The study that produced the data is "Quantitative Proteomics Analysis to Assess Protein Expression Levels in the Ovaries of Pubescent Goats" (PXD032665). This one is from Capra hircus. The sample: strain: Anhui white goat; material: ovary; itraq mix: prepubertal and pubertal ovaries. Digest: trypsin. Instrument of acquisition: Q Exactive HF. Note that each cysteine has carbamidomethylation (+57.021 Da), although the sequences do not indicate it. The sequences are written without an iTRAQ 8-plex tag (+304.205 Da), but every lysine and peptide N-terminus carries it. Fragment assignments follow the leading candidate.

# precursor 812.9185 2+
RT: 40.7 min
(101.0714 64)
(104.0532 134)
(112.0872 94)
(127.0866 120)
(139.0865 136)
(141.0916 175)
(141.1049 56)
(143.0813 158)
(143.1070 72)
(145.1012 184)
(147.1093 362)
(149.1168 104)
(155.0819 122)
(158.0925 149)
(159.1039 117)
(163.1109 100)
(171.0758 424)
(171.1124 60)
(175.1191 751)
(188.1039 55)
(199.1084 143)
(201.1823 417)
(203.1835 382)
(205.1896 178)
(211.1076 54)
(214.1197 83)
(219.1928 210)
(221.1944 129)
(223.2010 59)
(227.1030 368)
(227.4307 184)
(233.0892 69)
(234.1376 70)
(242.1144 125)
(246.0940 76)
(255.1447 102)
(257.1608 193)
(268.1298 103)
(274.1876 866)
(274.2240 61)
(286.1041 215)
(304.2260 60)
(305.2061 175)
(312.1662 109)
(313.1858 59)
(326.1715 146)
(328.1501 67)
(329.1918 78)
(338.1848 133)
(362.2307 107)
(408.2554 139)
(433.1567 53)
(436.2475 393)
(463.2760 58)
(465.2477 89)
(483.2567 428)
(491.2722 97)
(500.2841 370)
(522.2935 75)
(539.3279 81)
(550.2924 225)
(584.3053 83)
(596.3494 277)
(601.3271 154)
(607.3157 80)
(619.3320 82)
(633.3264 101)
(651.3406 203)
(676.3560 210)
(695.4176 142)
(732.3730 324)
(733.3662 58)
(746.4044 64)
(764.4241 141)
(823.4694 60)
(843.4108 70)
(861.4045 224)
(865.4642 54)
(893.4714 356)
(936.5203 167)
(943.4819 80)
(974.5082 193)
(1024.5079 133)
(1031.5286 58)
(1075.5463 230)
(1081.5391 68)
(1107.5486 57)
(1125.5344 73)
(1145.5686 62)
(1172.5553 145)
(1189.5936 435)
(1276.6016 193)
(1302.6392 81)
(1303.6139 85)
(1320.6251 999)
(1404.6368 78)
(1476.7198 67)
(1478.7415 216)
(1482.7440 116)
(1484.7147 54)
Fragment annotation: imm(M) (104.05), imm(R-NH3) (112.09), y1-NH3+ (158.09), y1+ (175.12), y2-NH3+ (257.16), y2+ (274.19), int(PEV) (326.17), int(TPE) (328.15), a1+ (408.26), b1+ (436.25), y4-NH3+ (483.26), y4+ (500.28), a2+ (522.29), b2+ (550.29), y5-NH3+ (584.31), y5+ (601.33), b3-H2O+ (633.33), b3+ (651.34), y6+ (732.37), b4-H2O+ (746.40), b4+ (764.42), y7-H2O+ (843.41), y7+ (861.40), b5+ (893.47), y8+ (974.51), b6+ (1024.51), y9+ (1075.55), b7-H2O+ (1107.55), y10-NH3+ (1172.56), y10+ (1189.59)
ID: MNTLEMTPEVR
ID confidence: firm
Modified residues: only the fixed ones
Theoretical neutral mass: 1623.8267 Da
Error: -2.6 ppm
Intensity explained: 41%
Cleavages seen: 9 of 10
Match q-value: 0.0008
Residues whose order the peaks leave open: P8-E9